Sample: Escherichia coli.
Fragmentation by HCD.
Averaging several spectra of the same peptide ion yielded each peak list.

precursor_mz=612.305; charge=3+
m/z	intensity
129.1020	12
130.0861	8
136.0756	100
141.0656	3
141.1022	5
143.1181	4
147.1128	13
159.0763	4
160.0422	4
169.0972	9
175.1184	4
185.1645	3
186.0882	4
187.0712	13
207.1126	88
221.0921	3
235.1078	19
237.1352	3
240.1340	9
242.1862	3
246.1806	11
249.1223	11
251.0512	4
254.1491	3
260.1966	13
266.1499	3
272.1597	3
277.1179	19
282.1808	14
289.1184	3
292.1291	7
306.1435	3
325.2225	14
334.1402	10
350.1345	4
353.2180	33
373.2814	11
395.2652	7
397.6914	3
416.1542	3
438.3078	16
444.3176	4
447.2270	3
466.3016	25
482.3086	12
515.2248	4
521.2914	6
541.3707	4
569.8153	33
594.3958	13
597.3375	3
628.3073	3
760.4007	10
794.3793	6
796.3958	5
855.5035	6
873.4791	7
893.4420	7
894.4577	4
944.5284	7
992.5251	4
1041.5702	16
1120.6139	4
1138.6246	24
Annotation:
147.1128 → y(1) +K
246.1806 → y(2) +V
482.3086 → y(4) +HV
597.3375 → y(5) +D
760.4007 → y(6) +Y
873.4791 → y(7) +L
944.5284 → y(8) +A
1041.5702 → y(9) +P
521.2914 → y(9)²⁺
1138.6246 → y(10) +P
569.8153 → y(10)²⁺
235.1078 → b(2) +AY
292.1291 → b(3) +G
129.1020 → y(1)-H2O
130.0861 → y(1)-NH3
1120.6139 → y(10)-H2O
207.1126 → a(2)
141.1022 → int(PA-CO)
169.0972 → int(PA)
186.0882 → int(GQ)
221.0921 → int(YG)
237.1352 → int(HV)
249.1223 → int(QF(+0.98)-CO)
266.1499 → int(PPA)
277.1179 → int(QF(+0.98))
282.1808 → int(PAL)
334.1402 → int(GQF(+0.98))
416.1542 → int(YDH)
515.2248 → int(YDHV)
136.0756 → Imm-Y
Best hit: AYGQF(+0.98)EPPALYDHVVK
Conf.: 0.99
Mods: deamidation on F5 | Elemental formula: C87H123N19O25 | Calculated mass: 1833.8938 Da | Intensity explained: 65% | Bond coverage: 11 of 15 | Taxon: Escherichia coli | Residues the ladder does not order: A1-Y2, Q4-E6, H13-V14